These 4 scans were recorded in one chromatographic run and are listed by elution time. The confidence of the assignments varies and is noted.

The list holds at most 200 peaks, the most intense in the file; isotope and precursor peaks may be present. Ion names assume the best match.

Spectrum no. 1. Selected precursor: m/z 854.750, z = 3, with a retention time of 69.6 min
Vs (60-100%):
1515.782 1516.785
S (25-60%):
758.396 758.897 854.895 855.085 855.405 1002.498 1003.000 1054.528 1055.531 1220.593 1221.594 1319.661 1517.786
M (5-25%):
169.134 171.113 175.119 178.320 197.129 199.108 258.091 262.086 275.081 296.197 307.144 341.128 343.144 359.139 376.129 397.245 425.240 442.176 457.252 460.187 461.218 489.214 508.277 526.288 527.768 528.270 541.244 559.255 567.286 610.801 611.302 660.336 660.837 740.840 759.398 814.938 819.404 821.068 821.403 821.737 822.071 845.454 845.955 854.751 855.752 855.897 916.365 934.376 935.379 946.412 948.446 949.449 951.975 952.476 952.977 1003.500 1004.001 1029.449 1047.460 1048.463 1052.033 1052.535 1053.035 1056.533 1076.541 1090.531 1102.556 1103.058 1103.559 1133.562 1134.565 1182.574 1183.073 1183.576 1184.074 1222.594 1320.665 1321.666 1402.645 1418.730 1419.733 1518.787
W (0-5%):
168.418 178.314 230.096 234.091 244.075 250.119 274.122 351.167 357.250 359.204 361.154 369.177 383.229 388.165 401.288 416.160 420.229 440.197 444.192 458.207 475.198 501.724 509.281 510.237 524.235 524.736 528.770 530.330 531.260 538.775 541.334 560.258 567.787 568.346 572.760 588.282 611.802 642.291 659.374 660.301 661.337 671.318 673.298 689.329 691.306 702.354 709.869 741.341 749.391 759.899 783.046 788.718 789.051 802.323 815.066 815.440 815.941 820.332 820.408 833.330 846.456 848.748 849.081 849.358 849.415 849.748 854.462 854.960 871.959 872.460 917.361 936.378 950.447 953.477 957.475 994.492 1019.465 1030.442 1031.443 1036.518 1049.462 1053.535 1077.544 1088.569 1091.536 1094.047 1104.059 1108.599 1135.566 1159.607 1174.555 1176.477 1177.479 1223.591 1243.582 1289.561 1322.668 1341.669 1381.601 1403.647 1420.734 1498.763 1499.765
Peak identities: 175.119 = y1 +R, 401.288 = y3 +II, 530.330 = y4 +E, 659.374 = y5 +E, 819.404 = y6 +C(cam), 948.446 = y7 +E, 1076.541 = y8 +K, 538.775 = y8++, 1133.562 = y9 +G, 567.286 = y9++, 1220.593 = y10 +S, 610.801 = y10++, 1319.661 = y11 +V, 660.336 = y11++, 1418.730 = y12 +V, 709.869 = y12++, 1515.782 = y13 +P, 758.396 = y13++, 814.938 = y14++ +I, 871.959 = y15++ +N, 1002.498 = y17++ +SC(pam), 1052.033 = y18++ +V, 1102.556 = y19++ +T, 1182.574 = y20++ +C(cam), 788.718 = y20+++, 821.068 = y21+++ +P, 199.108 = b2 +TP, 359.139 = b3 +C(cam), 460.187 = b4 +T, 559.255 = b5 +V, 820.332 = b7 +SC(pam), 934.376 = b8 +N, 1047.460 = b9 +I, 1243.582 = b11 +PV, 1498.763 = y13-NH3, 749.391 = y13-H2O++, 1094.047 = y19-NH3++, 341.128 = b3-H2O, 442.176 = b4-H2O, 541.244 = b5-H2O, 802.323 = b7-H2O, 916.365 = b8-H2O, 1029.449 = b9-H2O, 171.113 = a2, 531.260 = a5, 1019.465 = a9, 848.748 = prec-H2O+++, 854.751 = prec+++, 169.134 = internal PV-CO, 197.129 = internal PV, 230.096 = internal PC(cam)-CO, 234.091 = internal C(cam)T-CO, 244.075 = internal C(cam)T-H2O, 258.091 = internal PC(cam), 262.086 = internal C(cam)T, 296.197 = internal PVV, 343.144 = internal C(cam)TV-H2O, 361.154 = internal C(cam)TV, 376.129 = internal SC(pam)N, 383.229 = internal PVVS, 458.207 = internal PC(cam)TV, 475.198 = internal VSC(pam)N, 489.214 = internal SC(pam)NI, 568.346 = internal PVVSGK, 560.258 = b5 isotope, 567.787 = y9++ isotope, 611.302 = y10++ isotope, 611.802 = y10++ 2nd isotope, 660.837 = y11++ isotope, 661.337 = y11++ 2nd isotope, 758.897 = y13++ isotope, 759.398 = y13++ 2nd isotope, 759.899 = y13++ 3rd isotope, 789.051 = y20+++ isotope, 815.440 = y14++ isotope, 815.941 = y14++ 2nd isotope, 820.408 = y6 isotope, 821.403 = y21+++ isotope, 821.737 = y21+++ 2nd isotope, 822.071 = y21+++ 3rd isotope, 849.081 = prec-H2O+++ isotope, 849.415 = prec-H2O+++ 2nd isotope, 849.748 = prec-H2O+++ 3rd isotope, 855.085 = prec+++ isotope, 872.460 = y15++ isotope, 917.361 = b8-H2O isotope, 935.379 = b8 isotope, 936.378 = b8 2nd isotope, 949.449 = y7 isotope, 950.447 = y7 2nd isotope, 1003.000 = y17++ isotope, 1003.500 = y17++ 2nd isotope, 1004.001 = y17++ 3rd isotope, 1048.463 = b9 isotope, 1049.462 = b9 2nd isotope, 1052.535 = y18++ isotope, 1053.035 = y18++ 2nd isotope, 1053.535 = y18++ 3rd isotope, 1077.544 = y8 isotope, 1103.058 = y19++ isotope, 1103.559 = y19++ 2nd isotope, 1104.059 = y19++ 3rd isotope, 1134.565 = y9 isotope, 1135.566 = y9 2nd isotope, 1183.073 = y20++ isotope, 1183.576 = y20++ 2nd isotope, 1184.074 = y20++ 3rd isotope, 1221.594 = y10 isotope, 1222.594 = y10 2nd isotope, 1223.591 = y10 3rd isotope, 1320.665 = y11 isotope, 1321.666 = y11 2nd isotope, 1322.668 = y11 3rd isotope, 1419.733 = y12 isotope, 1420.734 = y12 2nd isotope, 1499.765 = y13-NH3 isotope, 1516.785 = y13 isotope, 1517.786 = y13 2nd isotope, 1518.787 = y13 3rd isotope
Sequence: TPC(cam)TVSC(pam)NIPVVSGKEC(cam)EEIIR - 75%

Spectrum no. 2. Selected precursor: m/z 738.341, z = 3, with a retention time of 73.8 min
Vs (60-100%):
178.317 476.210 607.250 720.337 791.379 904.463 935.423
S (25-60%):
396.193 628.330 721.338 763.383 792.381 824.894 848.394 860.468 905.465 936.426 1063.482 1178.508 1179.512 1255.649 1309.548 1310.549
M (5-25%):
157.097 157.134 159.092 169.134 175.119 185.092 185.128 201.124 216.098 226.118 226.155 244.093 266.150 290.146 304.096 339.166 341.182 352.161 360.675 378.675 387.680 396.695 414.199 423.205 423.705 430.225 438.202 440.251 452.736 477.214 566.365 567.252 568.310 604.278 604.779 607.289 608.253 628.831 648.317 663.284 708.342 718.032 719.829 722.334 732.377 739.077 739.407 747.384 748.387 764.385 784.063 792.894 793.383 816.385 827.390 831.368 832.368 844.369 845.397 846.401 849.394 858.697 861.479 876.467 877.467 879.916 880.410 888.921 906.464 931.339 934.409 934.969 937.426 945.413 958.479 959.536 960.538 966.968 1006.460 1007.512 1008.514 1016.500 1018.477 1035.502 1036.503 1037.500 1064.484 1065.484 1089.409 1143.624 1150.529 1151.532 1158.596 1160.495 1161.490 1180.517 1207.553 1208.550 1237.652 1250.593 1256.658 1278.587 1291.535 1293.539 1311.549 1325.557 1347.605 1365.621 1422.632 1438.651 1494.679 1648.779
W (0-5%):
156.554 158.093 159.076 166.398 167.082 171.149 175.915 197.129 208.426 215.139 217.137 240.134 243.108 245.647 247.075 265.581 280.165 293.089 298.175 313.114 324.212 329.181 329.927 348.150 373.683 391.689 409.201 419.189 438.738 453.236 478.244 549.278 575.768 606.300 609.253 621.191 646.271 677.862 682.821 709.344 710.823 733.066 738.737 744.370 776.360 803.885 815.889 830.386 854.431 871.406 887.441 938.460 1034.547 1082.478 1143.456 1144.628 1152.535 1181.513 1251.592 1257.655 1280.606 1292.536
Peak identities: 175.119 = y1 +R, 290.146 = y2 +N(deam), 419.189 = y3 +E, 476.210 = y4 +G, 607.250 = y5 +M, 848.394 = y7 +QL, 935.423 = y8 +S, 1006.460 = y9 +A, 1063.482 = y10 +G, 1178.508 = y11 +D, 1309.548 = y12 +M, 1422.632 = y13 +L, 478.244 = b4, 549.278 = b5 +A, 606.300 = b6 +G, 720.337 = b7 +N, 360.675 = b7++, 791.379 = b8 +A, 396.193 = b8++, 904.463 = b9 +L, 452.736 = b9++, 1035.502 = b10 +M, 1150.529 = b11 +D, 575.768 = b11++, 1207.553 = b12 +G, 604.278 = b12++, 1278.587 = b13 +A, 1365.621 = b14 +S, 803.885 = b16++ +QL, 158.093 = y1-NH3, 830.386 = y7-H2O, 831.368 = y7-NH3, 1160.495 = y11-H2O, 1291.535 = y12-H2O, 646.271 = y12-H2O++, 352.161 = b7-NH3++, 387.680 = b8-NH3++, 887.441 = b9-NH3, 1018.477 = b10-NH3, 567.252 = b11-NH3++, 1347.605 = b14-H2O, 763.383 = a8, 876.467 = a9, 1007.512 = a10, 1250.593 = a13, 157.134 = internal AL-CO, 159.076 = internal GT, 185.128 = internal AL, 216.098 = internal SQ, 243.108 = internal AGN, 244.093 = internal DGA, 247.075 = internal MD, 304.096 = internal MDG, 329.181 = internal SQL, 396.695 = b8++ isotope, 453.236 = b9++ isotope, 477.214 = y4 isotope, 604.779 = b12++ isotope, 608.253 = y5 isotope, 609.253 = y5 2nd isotope, 721.338 = b7 isotope, 764.385 = a8 isotope, 792.381 = b8 isotope, 793.383 = b8 2nd isotope, 832.368 = y7-NH3 isotope, 849.394 = y7 isotope, 877.467 = a9 isotope, 905.465 = b9 isotope, 906.464 = b9 2nd isotope, 936.426 = y8 isotope, 937.426 = y8 2nd isotope, 1008.514 = a10 isotope, 1036.503 = b10 isotope, 1037.500 = b10 2nd isotope, 1064.484 = y10 isotope, 1065.484 = y10 2nd isotope, 1151.532 = b11 isotope, 1152.535 = b11 2nd isotope, 1161.490 = y11-H2O isotope, 1179.512 = y11 isotope, 1180.517 = y11 2nd isotope, 1181.513 = y11 3rd isotope, 1208.550 = b12 isotope, 1251.592 = a13 isotope, 1292.536 = y12-H2O isotope, 1310.549 = y12 isotope, 1311.549 = y12 2nd isotope
Sequence: YRGTAGNALMDGASQLMGEN(deam)R - 99%
Monoisotopic mass: 2212.0001 Da
Backbone bonds with an ion: 16 of 20
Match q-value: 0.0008

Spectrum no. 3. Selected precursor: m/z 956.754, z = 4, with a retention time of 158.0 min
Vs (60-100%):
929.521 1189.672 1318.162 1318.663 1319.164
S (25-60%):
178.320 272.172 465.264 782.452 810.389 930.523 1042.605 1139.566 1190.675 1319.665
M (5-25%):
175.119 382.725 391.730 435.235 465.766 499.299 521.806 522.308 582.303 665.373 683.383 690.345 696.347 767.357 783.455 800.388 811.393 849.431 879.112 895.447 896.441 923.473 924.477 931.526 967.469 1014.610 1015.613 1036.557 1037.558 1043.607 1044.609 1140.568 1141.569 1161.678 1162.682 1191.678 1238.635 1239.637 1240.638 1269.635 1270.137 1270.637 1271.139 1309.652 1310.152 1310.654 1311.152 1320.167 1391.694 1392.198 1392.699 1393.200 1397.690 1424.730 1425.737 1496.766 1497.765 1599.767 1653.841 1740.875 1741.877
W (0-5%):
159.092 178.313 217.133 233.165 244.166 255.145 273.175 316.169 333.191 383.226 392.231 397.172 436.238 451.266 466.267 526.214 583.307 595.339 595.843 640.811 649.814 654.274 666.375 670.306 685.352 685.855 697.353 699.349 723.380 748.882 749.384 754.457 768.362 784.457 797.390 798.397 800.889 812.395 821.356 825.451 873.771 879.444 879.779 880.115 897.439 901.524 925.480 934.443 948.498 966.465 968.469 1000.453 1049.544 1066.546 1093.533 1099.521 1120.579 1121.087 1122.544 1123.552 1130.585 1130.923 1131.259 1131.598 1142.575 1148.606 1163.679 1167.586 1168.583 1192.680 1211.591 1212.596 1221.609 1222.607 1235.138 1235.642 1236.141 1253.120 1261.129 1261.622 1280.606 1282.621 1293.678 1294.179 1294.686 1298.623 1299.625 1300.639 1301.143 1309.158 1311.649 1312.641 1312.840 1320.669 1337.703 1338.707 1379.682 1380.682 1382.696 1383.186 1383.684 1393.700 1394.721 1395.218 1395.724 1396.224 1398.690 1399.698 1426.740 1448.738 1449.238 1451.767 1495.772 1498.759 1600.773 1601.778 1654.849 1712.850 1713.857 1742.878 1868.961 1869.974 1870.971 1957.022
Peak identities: 175.119 = y1 +R, 272.172 = y2 +P, 435.235 = y3 +Y, 582.303 = y4 +F, 696.347 = y5 +N, 810.389 = y6 +N, 923.473 = y7 +L, 1036.557 = y8 +L, 1139.566 = y9 +C, 1238.635 = y10 +V, 1337.703 = y11 +V, 1424.730 = y12 +S, 1495.772 = y13 +A, 1653.841 = y15 +GT, 1740.875 = y16 +S, 1868.961 = y17 +K, 1269.635 = y23++, 1318.162 = y24++ +P, 879.112 = y24+++, 1391.694 = y25++ +F, 499.299 = b5, 683.383 = b7 +PS, 782.452 = b8 +V, 391.730 = b8++, 929.521 = b9 +F, 465.264 = b9++, 1042.605 = b10 +I, 521.806 = b10++, 1189.672 = b11 +F, 595.339 = b11++, 1293.678 = b25++, 1394.721 = b27++ +VC, 1130.585 = b32+++, 255.145 = y2-NH3, 1122.544 = y9-NH3, 1221.609 = y10-NH3, 1168.583 = y21-H2O++, 1261.129 = y23-NH3++, 1309.158 = y24-H2O++, 1309.652 = y24-NH3++, 1382.696 = y25-H2O++, 665.373 = b7-H2O, 333.191 = b7-H2O++, 382.725 = b8-H2O++, 849.431 = b16-NH3++, 1235.138 = b24-H2O++, 754.457 = a8, 901.524 = a9, 1014.610 = a10, 1161.678 = a11, 316.169 = internal VCL, 397.172 = internal PPSD, 526.214 = internal PPSDE, 654.274 = internal PPSDEQ, 670.306 = internal PSDEQL, 273.175 = y2 isotope, 383.226 = b8-H2O++ isotope, 392.231 = b8++ isotope, 436.238 = y3 isotope, 465.766 = b9++ isotope, 466.267 = b9++ 2nd isotope, 522.308 = b10++ isotope, 583.307 = y4 isotope, 595.843 = b11++ isotope, 666.375 = b7-H2O isotope, 697.353 = y5 isotope, 783.455 = b8 isotope, 784.457 = b8 2nd isotope, 811.393 = y6 isotope, 812.395 = y6 2nd isotope, 879.444 = y24+++ isotope, 879.779 = y24+++ 2nd isotope, 880.115 = y24+++ 3rd isotope, 924.477 = y7 isotope, 925.480 = y7 2nd isotope, 930.523 = b9 isotope, 931.526 = b9 2nd isotope, 1015.613 = a10 isotope, 1037.558 = y8 isotope, 1043.607 = b10 isotope, 1044.609 = b10 2nd isotope, 1123.552 = y9-NH3 isotope, 1130.923 = b32+++ isotope, 1131.259 = b32+++ 2nd isotope, 1131.598 = b32+++ 3rd isotope, 1140.568 = y9 isotope, 1141.569 = y9 2nd isotope, 1142.575 = y9 3rd isotope, 1162.682 = a11 isotope, 1163.679 = a11 2nd isotope, 1190.675 = b11 isotope, 1191.678 = b11 2nd isotope, 1192.680 = b11 3rd isotope, 1222.607 = y10-NH3 isotope, 1235.642 = b24-H2O++ isotope, 1236.141 = b24-H2O++ 2nd isotope, 1239.637 = y10 isotope, 1240.638 = y10 2nd isotope, 1261.622 = y23-NH3++ isotope, 1270.137 = y23++ isotope, 1270.637 = y23++ 2nd isotope, 1271.139 = y23++ 3rd isotope, 1294.179 = b25++ isotope, 1294.686 = b25++ 2nd isotope, 1310.152 = y24-NH3++ isotope, 1310.654 = y24-NH3++ 2nd isotope, 1311.152 = y24-NH3++ 3rd isotope, 1318.663 = y24++ isotope, 1319.164 = y24++ 2nd isotope, 1319.665 = y24++ 3rd isotope, 1338.707 = y11 isotope, 1383.186 = y25-H2O++ isotope, 1383.684 = y25-H2O++ 2nd isotope, 1392.198 = y25++ isotope, 1392.699 = y25++ 2nd isotope, 1393.200 = y25++ 3rd isotope, 1395.218 = b27++ isotope, 1395.724 = b27++ 2nd isotope, 1396.224 = b27++ 3rd isotope, 1425.737 = y12 isotope, 1426.740 = y12 2nd isotope, 1496.766 = y13 isotope, 1497.765 = y13 2nd isotope, 1498.759 = y13 3rd isotope, 1654.849 = y15 isotope, 1741.877 = y16 isotope, 1742.878 = y16 2nd isotope, 1869.974 = y17 isotope, 1870.971 = y17 2nd isotope
Sequence: RTVAAPSVFIFPPSDEQLKSGTASVVCLLNNFYPR - 99%
Monoisotopic mass: 3822.9767 Da
Backbone bonds with an ion: 23 of 34
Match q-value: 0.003

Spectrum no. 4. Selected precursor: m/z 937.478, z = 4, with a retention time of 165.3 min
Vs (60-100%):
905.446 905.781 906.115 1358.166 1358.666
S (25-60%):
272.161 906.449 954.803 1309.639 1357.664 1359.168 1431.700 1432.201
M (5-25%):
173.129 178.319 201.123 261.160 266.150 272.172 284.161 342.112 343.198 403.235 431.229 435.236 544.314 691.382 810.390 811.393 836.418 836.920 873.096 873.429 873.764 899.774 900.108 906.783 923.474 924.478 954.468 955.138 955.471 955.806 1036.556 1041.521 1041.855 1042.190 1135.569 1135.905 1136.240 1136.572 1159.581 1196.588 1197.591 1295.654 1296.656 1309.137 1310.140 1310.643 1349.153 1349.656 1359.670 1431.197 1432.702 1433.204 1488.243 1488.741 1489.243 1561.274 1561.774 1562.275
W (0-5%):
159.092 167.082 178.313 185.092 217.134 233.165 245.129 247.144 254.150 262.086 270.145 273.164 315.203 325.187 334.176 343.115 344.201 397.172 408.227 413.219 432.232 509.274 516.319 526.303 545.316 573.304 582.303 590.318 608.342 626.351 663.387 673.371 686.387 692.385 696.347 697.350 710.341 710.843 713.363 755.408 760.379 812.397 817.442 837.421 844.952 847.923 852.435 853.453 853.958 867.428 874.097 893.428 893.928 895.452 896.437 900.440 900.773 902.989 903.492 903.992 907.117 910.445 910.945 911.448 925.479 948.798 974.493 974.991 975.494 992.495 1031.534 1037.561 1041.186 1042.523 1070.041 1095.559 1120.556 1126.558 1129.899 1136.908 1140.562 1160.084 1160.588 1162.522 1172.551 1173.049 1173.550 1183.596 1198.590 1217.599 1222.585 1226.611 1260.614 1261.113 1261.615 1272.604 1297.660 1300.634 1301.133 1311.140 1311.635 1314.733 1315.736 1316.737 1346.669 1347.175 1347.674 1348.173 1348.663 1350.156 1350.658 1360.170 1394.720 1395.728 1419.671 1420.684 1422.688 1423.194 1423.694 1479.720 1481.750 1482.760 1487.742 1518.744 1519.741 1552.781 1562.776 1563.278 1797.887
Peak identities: 272.172 = y2 +PR, 435.236 = y3 +Y, 582.303 = y4 +F, 696.347 = y5 +N, 810.390 = y6 +N, 923.474 = y7 +L, 1036.556 = y8 +L, 1196.588 = y9 +C(cam), 1295.654 = y10 +V, 1394.720 = y11 +V, 1481.750 = y12 +S, 1552.781 = y13 +A, 1797.887 = y16 +SGT, 1159.581 = y20++, 1260.614 = y22++ +SD, 1309.137 = y23++ +P, 873.096 = y23+++, 1357.664 = y24++ +P, 905.446 = y24+++, 1431.197 = y25++ +F, 954.468 = y25+++, 1487.742 = y26++ +I, 1561.274 = y27++ +F, 1041.186 = y27+++, 1135.569 = y30+++ +PSV, 201.123 = b2 +TV, 272.161 = b3 +A, 343.198 = b4 +A, 626.351 = b7 +PSV, 1226.611 = b24++, 1300.634 = y23-NH3++, 1349.153 = y24-NH3++, 1422.688 = y25-NH3++, 254.150 = b3-H2O, 325.187 = b4-H2O, 509.274 = b6-H2O, 608.342 = b7-H2O, 755.408 = b8-H2O, 173.129 = a2, 315.203 = a4, 167.082 = internal PS-H2O, 185.092 = internal PS, 217.134 = internal FP-CO, 233.165 = internal FI-CO, 245.129 = internal FP, 247.144 = internal VF, 261.160 = internal FI, 266.150 = internal PSV-H2O, 284.161 = internal PSV, 334.176 = internal SVF, 397.172 = internal PPSD, 408.227 = internal FIF, 431.229 = internal PSVF, 544.314 = internal PSVFI, 691.382 = internal PSVFIF, 273.164 = b3 isotope, 344.201 = b4 isotope, 432.232 = internal PSVF isotope, 545.316 = internal PSVFI isotope, 692.385 = internal PSVFIF isotope, 697.350 = y5 isotope, 811.393 = y6 isotope, 812.397 = y6 2nd isotope, 873.429 = y23+++ isotope, 873.764 = y23+++ 2nd isotope, 874.097 = y23+++ 3rd isotope, 905.781 = y24+++ isotope, 906.115 = y24+++ 2nd isotope, 906.449 = y24+++ 3rd isotope, 924.478 = y7 isotope, 925.479 = y7 2nd isotope, 954.803 = y25+++ isotope, 955.138 = y25+++ 2nd isotope, 955.471 = y25+++ 3rd isotope, 1037.561 = y8 isotope, 1041.521 = y27+++ isotope, 1041.855 = y27+++ 2nd isotope, 1042.190 = y27+++ 3rd isotope, 1135.905 = y30+++ isotope, 1136.240 = y30+++ 2nd isotope, 1136.572 = y30+++ 3rd isotope, 1160.084 = y20++ isotope, 1160.588 = y20++ 2nd isotope, 1197.591 = y9 isotope, 1198.590 = y9 2nd isotope, 1261.113 = y22++ isotope, 1261.615 = y22++ 2nd isotope, 1296.656 = y10 isotope, 1297.660 = y10 2nd isotope, 1301.133 = y23-NH3++ isotope, 1309.639 = y23++ isotope, 1310.140 = y23++ 2nd isotope, 1310.643 = y23++ 3rd isotope, 1349.656 = y24-NH3++ isotope, 1350.156 = y24-NH3++ 2nd isotope, 1350.658 = y24-NH3++ 3rd isotope, 1358.166 = y24++ isotope, 1358.666 = y24++ 2nd isotope, 1359.168 = y24++ 3rd isotope, 1395.728 = y11 isotope, 1423.194 = y25-NH3++ isotope, 1423.694 = y25-NH3++ 2nd isotope, 1431.700 = y25++ isotope, 1432.201 = y25++ 2nd isotope, 1432.702 = y25++ 3rd isotope, 1482.760 = y12 isotope, 1488.243 = y26++ isotope, 1488.741 = y26++ 2nd isotope, 1489.243 = y26++ 3rd isotope, 1561.774 = y27++ isotope, 1562.275 = y27++ 2nd isotope, 1562.776 = y27++ 3rd isotope
Sequence: TVAAPSVFIFPPSDEQLKSGTASVVC(cam)LLNNFYPR, carrying a sodium ion in place of a proton (+21.982 Da) at an undetermined site - 90%

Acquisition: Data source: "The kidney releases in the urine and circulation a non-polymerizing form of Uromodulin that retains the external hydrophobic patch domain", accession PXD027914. Source organism: Homo sapiens. Sample details: method: Orbitrap Fusion Lumos, trypsin digest, EThcD. The protein sample was treated with trypsin for digestion. The method of fragmentation was HCD.